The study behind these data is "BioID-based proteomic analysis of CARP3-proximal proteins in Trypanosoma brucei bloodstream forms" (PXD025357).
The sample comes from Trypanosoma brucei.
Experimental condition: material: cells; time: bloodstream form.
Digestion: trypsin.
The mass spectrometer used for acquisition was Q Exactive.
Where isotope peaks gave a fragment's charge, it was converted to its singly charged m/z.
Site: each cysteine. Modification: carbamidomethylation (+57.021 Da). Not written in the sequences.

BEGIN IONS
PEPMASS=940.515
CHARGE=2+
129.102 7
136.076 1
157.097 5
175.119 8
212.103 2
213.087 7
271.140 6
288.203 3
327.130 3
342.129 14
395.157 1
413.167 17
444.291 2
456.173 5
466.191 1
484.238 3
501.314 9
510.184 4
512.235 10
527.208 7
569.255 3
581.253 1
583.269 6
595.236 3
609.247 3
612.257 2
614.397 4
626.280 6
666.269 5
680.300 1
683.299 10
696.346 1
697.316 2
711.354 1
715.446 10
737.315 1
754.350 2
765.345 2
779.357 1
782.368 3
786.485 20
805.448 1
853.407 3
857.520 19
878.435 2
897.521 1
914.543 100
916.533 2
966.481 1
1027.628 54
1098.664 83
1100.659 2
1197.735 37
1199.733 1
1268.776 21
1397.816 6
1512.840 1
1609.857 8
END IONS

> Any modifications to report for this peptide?
None.

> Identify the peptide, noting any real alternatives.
{"GVNPDEAVALGAATLGGVLR": 0.99}

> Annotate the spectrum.
a2 129.102 | b2 157.097 | y1 175.119 | int. NP 212.103 | int. PD 213.087 | b3 271.140 | y2 288.203 | int. NPD 327.130 | int. PDE 342.129 | int. PDEA 413.167 | y4 444.291 | int. NPDE 456.173 | b5-NH3 466.191 | y5 501.314 | int. PDEAV 512.235 | int. PDEAVA 583.269 | b6-NH3 595.236 | b6 612.257 | y6 614.397 | b7-NH3 666.269 | b7 683.299 | y7 715.446 | b8-NH3 765.345 | b8 782.368 | y8 786.485 | y17 2+ 805.448 | b9 853.407 | y9 857.520 | y10-NH3 897.521 | y10 914.543 | b10 966.481 | y11 1027.628 | y12 1098.664 | y13 1197.735 | y14 1268.776 | y15 1397.816 | y16 1512.840

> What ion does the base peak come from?
Assignment for m/z 914.543: y10, i.e. the last 10 residues (GAATLGGVLR), charge 1+.